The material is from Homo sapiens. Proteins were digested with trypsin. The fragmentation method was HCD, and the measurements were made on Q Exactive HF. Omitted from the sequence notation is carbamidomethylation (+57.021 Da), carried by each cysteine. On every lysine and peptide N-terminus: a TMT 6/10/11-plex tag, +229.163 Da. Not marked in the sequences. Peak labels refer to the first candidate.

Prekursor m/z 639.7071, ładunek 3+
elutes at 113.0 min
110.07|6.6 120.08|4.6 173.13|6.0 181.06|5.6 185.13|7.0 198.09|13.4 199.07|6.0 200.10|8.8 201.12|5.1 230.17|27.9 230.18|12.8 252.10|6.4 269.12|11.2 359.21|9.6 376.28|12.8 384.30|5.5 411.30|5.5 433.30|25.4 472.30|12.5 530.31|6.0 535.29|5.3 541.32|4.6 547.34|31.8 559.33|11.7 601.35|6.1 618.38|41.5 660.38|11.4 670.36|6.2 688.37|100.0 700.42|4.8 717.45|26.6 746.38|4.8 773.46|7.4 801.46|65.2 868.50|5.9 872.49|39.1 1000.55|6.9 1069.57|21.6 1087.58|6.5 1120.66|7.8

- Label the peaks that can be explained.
  173.13: LS-CO internal; 185.13: IA internal; 200.10: AQ internal; 201.12: LS internal; 230.17: cleaved tag; 359.21: b1; 376.28: y1; 433.30: y2; 472.30: b2; 530.31: y3-NH3; 541.32: b3-H2O; 547.34: y3; 559.33: b3; 601.35: y4-NH3; 618.38: y4; 660.38: a4; 670.36: b4-H2O; 688.37: b4; 700.42: y5-NH3; 717.45: y5; 773.46: a5; 801.46: b5; 872.49: b6; 1000.55: b7; 1069.57: b8-H2O; 1087.58: b8

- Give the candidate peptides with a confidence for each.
  ELSEIAQSIVANGK
How sure: 0.99

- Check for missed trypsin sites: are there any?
  No missed cleavages.

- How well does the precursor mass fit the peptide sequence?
  theoretical_mz=639.7068; error=+0.5 ppm.

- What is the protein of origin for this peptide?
  Fructose-bisphosphate aldolase B (ALDOB, P05062), residues 15 to 28.

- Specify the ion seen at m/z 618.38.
  The signal at m/z 618.38 is annotated y4: the last 4 residues (ANGK), charge 1+.